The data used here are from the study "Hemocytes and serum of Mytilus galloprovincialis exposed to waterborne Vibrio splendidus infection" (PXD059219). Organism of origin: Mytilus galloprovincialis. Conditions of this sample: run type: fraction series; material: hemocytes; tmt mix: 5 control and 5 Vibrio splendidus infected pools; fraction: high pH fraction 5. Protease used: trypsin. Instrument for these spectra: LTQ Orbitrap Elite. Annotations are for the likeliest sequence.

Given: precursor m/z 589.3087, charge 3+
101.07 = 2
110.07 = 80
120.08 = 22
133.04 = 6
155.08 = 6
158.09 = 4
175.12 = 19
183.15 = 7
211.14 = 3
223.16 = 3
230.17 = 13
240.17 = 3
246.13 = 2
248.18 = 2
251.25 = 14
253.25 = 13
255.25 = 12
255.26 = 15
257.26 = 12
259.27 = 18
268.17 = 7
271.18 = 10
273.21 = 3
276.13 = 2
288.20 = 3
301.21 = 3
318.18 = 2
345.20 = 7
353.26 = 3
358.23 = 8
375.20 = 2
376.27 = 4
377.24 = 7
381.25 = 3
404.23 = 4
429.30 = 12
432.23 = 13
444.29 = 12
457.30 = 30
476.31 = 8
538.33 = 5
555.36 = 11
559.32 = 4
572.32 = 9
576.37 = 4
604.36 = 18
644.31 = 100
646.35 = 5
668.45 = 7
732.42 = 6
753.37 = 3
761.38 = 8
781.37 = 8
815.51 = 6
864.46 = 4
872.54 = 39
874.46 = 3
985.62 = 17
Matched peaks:
y1 175.12
y2 288.20
y4 444.29
y5 559.32
y6 646.35
y7 761.38
y8 874.46
b1 301.21
b2 358.23
b3 457.30
b4 604.36
b5 732.42
y1-NH3 158.09
y2-NH3 271.18
a1 273.21
a3 429.30
a4 576.37
internal VFQ 375.20
imm Q 101.07
imm F 120.08
imm C(cam) 133.04
tag ion 230.17
Peptide call: [TMT6plex]-AGVFQC[Carbamidomethyl]IDSN[Deamidated]GVIR (prob. 0.99)
Modified residues: a TMT 6/10/11-plex tag on the N-terminus, carbamidomethylation on C6 and deamidation on N10
Molecular formula: C73[13C]4H125N20[15N]O24S
Matched intensity: 30%
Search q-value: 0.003
Protein match: Mitochondrial cytochrome c oxidase subunit VIc/VIIs domain-containing protein (MGAL_10B042912, A0A8B6G918)
Order taken from the database: G11-V12